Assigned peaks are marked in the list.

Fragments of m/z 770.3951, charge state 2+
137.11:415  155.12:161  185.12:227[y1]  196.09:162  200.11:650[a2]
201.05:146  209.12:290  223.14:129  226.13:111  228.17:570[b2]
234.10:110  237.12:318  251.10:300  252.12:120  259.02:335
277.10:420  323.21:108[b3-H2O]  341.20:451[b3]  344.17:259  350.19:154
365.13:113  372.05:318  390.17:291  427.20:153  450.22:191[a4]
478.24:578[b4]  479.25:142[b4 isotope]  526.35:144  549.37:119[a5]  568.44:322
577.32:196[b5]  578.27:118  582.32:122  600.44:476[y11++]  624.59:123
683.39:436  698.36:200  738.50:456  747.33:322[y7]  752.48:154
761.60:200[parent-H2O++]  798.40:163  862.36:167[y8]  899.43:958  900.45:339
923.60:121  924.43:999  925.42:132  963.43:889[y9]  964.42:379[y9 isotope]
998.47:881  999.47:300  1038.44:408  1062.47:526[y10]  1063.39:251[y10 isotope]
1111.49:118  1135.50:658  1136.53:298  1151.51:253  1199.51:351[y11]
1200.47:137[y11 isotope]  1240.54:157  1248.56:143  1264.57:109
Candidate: NLLHVTDTGVGM[Oxidation]TR[Label:13C(6)15N(4)]
Assignment confidence: very strong, 99%
Elemental formula: C57[13C]6H108N16[15N]4O22S | Monoisotopic mass: 1538.7750 Da | Matched intensity: 36% | Cleavages seen: 7 of 13 | Protein match: Endoplasmin (HSP90B1, P14625) | Location: 143-156 | Protein's organism: Homo sapiens | Measured neutral mass: 1538.776 Da | Residues whose order the peaks leave open: N1-L2, T8-T13

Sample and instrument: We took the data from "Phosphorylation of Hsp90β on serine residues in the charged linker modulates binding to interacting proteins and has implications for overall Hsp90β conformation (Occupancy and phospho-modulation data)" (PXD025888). The origin of the sample is Homo sapiens. Spectra from Orbitrap Fusion. Fragment m/z values are accurate only to about 0.5.